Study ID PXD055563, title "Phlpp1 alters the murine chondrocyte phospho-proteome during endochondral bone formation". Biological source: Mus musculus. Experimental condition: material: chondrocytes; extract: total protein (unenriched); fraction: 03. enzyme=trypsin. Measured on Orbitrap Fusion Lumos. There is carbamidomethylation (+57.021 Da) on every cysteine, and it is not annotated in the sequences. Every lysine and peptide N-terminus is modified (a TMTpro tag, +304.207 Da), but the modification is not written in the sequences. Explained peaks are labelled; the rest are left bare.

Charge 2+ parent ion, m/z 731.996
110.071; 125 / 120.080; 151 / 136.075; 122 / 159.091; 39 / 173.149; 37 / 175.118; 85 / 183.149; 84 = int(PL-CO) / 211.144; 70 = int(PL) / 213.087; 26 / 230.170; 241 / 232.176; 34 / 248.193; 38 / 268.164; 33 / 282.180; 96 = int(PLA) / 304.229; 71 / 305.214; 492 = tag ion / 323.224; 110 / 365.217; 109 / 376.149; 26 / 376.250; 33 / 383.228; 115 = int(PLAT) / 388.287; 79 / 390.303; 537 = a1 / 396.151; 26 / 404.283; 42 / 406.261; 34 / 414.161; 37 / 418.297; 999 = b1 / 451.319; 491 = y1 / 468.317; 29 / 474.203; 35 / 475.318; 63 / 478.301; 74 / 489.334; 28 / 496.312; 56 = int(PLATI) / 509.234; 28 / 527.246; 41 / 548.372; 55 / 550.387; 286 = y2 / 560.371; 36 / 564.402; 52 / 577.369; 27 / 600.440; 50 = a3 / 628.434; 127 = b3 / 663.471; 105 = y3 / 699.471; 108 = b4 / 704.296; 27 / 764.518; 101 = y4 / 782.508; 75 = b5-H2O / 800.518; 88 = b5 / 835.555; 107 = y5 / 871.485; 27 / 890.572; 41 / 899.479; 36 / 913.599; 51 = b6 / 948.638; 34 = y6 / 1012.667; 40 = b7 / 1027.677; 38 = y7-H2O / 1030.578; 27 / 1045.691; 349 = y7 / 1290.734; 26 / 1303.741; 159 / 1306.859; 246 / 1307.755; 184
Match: LPLATIVK - almost certain
Mods: only the fixed ones | Monoisotopic mass: 1461.9780 Da | Backbone bonds with an ion: 7 of 7 | Source protein: Metastasis-associated protein MTA2 (Mta2, Q9R190) | Taxon: Mus musculus | Neutral mass: 1461.977 Da | Order taken from the database: none